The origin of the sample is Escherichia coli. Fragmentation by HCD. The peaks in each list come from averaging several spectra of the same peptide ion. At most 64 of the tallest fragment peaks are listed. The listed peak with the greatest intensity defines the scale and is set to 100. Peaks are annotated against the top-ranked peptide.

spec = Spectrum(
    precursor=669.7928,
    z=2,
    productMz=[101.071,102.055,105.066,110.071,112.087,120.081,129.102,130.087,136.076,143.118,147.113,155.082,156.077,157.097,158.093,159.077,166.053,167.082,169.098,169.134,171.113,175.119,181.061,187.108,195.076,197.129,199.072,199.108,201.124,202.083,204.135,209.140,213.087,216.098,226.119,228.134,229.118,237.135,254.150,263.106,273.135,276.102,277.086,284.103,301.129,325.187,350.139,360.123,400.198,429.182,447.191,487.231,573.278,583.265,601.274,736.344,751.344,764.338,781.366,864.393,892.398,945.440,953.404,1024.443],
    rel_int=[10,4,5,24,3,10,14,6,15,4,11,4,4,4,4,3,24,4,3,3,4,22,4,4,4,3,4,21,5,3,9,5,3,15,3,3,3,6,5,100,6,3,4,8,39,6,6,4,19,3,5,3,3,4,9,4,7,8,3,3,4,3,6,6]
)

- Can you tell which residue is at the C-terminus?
  Methionine (M)

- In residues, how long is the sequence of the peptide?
  It contains 11 residues.

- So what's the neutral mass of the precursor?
  A neutral mass of 1337.571 Da follows from (m/z − 1.00728) × 2.

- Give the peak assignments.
  166.053 y(1) +M[Oxidation]
263.106 y(2) +P
350.139 y(3) +S
447.191 y(4) +P
301.129 b(2) +YH
400.198 b(3) +V
487.231 b(4) +S
601.274 b(5) +N
764.338 b(6) +Y
892.398 b(7) +Q
102.055 y(1)-CH4SO
199.108 y(2)-CH4SO
429.182 y(4)-H2O
583.265 b(5)-H2O
273.135 a(2)
573.278 a(5)
736.344 a(6)
864.393 a(7)
169.098 internal VS-H2O
187.108 internal VS
202.083 internal SN
209.140 internal HV-CO
226.119 internal QP
237.135 internal HV
101.071 Imm-Q
110.071 Imm-H
136.076 Imm-Y

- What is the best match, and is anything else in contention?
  {"YHVSNYQPSPM[Oxidation]": "firm"}

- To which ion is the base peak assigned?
  m/z 263.106 represents y(2), namely the last 2 residues (PM), charge 1+.